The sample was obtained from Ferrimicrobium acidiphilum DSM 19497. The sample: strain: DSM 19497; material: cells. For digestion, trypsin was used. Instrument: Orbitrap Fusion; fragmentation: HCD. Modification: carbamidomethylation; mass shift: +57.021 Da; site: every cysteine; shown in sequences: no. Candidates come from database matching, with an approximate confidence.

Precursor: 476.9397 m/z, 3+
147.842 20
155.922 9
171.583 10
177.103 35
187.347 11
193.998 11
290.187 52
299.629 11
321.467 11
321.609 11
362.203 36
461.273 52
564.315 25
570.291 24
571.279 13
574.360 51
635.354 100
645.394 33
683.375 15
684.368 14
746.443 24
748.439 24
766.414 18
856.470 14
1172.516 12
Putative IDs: {"SPQSGLLTALVGSAK": 0.90}
Modifications: none | Molecular formula: C62H109N17O21 | Matched intensity: 40% | Cleavages seen: 6 of 14 | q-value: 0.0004 | Precursor neutral mass: 1427.797 Da | Stretches of unproven order: S1-L6, G12-K15
Annotation:
362.203,y4
461.273,y5
570.291,b6
574.360,y6
645.394,y7
683.375,b7
746.443,y8
766.414,b8-H2O